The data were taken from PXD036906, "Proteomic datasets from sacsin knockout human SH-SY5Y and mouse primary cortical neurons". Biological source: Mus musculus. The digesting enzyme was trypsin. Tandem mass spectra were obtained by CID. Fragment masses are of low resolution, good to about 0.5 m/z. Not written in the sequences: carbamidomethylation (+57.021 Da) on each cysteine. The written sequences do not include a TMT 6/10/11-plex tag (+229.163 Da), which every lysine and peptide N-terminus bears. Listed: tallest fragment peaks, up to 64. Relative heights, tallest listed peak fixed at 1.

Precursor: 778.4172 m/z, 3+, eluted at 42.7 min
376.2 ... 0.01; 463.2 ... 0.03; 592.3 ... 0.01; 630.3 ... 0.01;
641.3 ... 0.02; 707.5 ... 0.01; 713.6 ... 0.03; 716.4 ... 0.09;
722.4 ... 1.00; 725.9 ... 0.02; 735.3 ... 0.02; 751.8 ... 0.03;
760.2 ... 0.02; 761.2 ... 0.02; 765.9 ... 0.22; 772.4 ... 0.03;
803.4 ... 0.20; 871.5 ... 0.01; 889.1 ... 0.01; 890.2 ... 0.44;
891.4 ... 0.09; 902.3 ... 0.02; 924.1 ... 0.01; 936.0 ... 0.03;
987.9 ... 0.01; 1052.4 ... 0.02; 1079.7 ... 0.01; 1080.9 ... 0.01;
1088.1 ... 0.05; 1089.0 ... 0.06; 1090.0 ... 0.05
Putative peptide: EQCQDPSKVPNESK
Conf.: 99%
PTMs: only the fixed ones | Formula: C90[13C]12H168N23[15N]3O33S | Calculated monoisotopic mass: 2332.2301 Da | Explained intensity: 82% | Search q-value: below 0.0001 | Protein's organism: Mus musculus | Observed mass: 2332.230 Da | Order taken from the database: E1-D5, P6-K8, P10-E12, S13-K14
Marked peaks: y2 = 463.2, b8^2+ = 716.4, y9^2+ = 722.4, b9^2+ = 765.9, precursor-H2O^3+ = 772.4, y5 = 803.4, b5 = 890.2, b5 13C = 891.4, y6 = 902.3, b12^2+ = 936.0